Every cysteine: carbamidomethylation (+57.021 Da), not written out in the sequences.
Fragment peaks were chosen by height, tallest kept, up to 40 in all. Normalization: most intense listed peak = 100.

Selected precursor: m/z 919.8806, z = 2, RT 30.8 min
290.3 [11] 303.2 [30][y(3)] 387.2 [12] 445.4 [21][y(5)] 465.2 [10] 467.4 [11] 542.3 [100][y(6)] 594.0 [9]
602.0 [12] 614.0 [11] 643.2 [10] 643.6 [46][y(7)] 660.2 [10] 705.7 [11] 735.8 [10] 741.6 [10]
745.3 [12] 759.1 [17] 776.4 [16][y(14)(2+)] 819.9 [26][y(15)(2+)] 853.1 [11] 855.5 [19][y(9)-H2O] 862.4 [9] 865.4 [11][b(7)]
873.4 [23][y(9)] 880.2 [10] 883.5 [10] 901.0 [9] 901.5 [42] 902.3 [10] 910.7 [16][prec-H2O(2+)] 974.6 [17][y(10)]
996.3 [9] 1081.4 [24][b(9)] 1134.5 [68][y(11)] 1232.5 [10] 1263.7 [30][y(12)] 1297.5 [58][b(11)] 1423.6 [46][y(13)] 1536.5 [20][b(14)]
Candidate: TVSQCECTDDTPAAGAR [99%]
Mods: only the fixed ones
Chemical formula: C70H115N23O31S2
Explained intensity: 67%
Cleavages seen: 12 of 16
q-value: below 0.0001
Protein match: Uncharacterized protein (AB1Y20_018117, A0AB34JQX0)
Observed mass: 1837.747 Da
Order taken from the database: T1-V2, G15-R17

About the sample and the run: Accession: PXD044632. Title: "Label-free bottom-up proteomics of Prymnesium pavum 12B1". Sample source (organism): Prymnesium parvum. Sample conditions: strain: 12B1; material: lyophilized cell pellet; extract: tryptic peptides (urea/SDS lysate). For digestion, trypsin was used. Acquisition details: instrument Orbitrap Fusion, fragmentation CID. Fragment tolerance: 0.5 m/z.